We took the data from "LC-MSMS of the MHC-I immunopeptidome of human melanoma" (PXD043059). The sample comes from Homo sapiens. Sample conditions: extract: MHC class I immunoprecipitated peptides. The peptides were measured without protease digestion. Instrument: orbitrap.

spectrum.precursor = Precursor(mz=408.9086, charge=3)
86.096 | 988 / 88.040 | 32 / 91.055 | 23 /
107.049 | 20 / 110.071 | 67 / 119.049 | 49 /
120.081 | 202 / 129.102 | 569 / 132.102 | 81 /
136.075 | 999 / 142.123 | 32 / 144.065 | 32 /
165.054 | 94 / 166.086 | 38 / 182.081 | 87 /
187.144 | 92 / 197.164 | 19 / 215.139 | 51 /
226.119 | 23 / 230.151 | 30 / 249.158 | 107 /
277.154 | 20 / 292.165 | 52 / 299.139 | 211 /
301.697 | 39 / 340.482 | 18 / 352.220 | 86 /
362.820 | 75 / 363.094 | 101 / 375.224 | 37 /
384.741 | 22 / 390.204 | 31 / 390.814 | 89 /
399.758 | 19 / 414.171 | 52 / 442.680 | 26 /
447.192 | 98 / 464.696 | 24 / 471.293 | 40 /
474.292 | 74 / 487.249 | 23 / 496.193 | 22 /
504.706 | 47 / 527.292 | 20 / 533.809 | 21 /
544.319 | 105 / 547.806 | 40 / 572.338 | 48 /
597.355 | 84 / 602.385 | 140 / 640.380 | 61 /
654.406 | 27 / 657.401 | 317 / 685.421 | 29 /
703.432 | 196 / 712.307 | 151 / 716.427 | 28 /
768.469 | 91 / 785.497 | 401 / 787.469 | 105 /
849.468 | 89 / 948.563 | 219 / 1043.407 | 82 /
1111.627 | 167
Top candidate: IYYKIRQQL
Conf.: secure
Runners-up: none
PTMs: none; Calculated mass: 1223.7026 Da; Intensity explained: 51%; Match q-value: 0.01; Protein match: Exosome RNA helicase MTR4 (MTREX, P42285); Location: 625-633; Species: Homo sapiens
Matched peaks: 86.10 = L/I immonium, 132.10 = y1, 136.08 = Y immonium, 249.16 = a2, 277.15 = b2, 292.17 = YK internal, 384.74 = y6-NH3++, 527.29 = y4-NH3, 544.32 = y4, 547.81 = y8-NH3++, 640.38 = y5-NH3, 657.40 = y5, 768.47 = y6-NH3, 785.50 = y6, 948.56 = y7, 1111.63 = y8